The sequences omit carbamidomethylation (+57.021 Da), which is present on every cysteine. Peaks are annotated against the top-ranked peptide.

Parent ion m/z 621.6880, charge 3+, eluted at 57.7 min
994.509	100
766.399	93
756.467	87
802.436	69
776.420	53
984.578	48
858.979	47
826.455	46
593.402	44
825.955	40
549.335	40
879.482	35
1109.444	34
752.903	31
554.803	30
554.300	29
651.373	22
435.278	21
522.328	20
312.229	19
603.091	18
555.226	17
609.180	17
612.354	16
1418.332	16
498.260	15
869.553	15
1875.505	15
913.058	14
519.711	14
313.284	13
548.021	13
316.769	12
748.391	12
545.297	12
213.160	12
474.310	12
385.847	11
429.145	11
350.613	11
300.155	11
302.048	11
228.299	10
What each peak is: 522.33 [y4]; 651.37 [y5]; 766.40 [y6]; 879.48 [y7]; 994.51 [y8]; 554.30 [y9++]; 776.42 [y13++]; 825.96 [y14++]; 213.16 [b2]; 312.23 [b3]; 593.40 [b6]; 756.47 [b7]; 869.55 [b8]; 984.58 [b9]; 748.39 [y6-H2O]; 545.30 [y9-H2O++]; 554.80 [y9++ 13C]; 826.46 [y14++ 13C]
Sequence: VLVPLAYIDLDEYVLK, low; alternatively VIVPLAYIDLDEYVLK, low
Mass alone cannot separate the I and L versions.

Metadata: The sample under study is from Staphylococcus aureus. Sample conditions: strain: USA300 JE2; material: cells; medium: tryptic soy agar with 100 mM MgCl2; time: 24 h growth; extract: streptavidin enrichment of probe-labelled proteins. Digested with trypsin. Peptides were fragmented with CID and the spectra were recorded on LTQ Orbitrap.